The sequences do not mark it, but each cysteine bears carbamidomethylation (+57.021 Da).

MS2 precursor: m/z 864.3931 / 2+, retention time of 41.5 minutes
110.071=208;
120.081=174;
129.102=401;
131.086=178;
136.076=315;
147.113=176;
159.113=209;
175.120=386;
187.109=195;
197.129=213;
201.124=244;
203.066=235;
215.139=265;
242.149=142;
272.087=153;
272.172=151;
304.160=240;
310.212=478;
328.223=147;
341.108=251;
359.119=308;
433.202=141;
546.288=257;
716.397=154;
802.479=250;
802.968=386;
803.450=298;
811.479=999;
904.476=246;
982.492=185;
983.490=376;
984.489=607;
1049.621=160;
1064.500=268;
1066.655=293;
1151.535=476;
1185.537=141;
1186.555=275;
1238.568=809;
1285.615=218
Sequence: DSSSLSSCTSGILEER
Est. probability: 0.99
Runners-up: -
Modifications: only the fixed ones
Formula: C67H114N20O31S
Precursor mass error: +2.1 ppm
Bonds covered: 10 of 15
Protein match: Cdc42 effector protein 4 (CDC42EP4, Q9H3Q1)
Residues: 306-321
Order taken from the database: D1-S2, S3-L5, T9-S10, G11-I12
Peak annotations:
- 175.120: y_1+
- 304.160: y_2+
- 433.202: y_3+
- 546.288: y_4+
- 716.397: y_6+
- 904.476: y_8+
- 1064.500: y_9+
- 1151.535: y_10+
- 1238.568: y_11+
- 203.066: b_2+
- 272.087: b_3-H2O+
- 359.119: b_4-H2O+

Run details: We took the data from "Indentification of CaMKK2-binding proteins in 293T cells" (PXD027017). This sample is of Homo sapiens origin. Recorded for this sample: strain: HEK293T; material: cells; genotype: Flag empty vector; treatment: pull-down control (Flag empty vector); extract: anti-Flag immunoprecipitate. Enzymatic digestion was performed using trypsin. For these measurements the instrument was Q Exactive and fragmentation was done by HCD.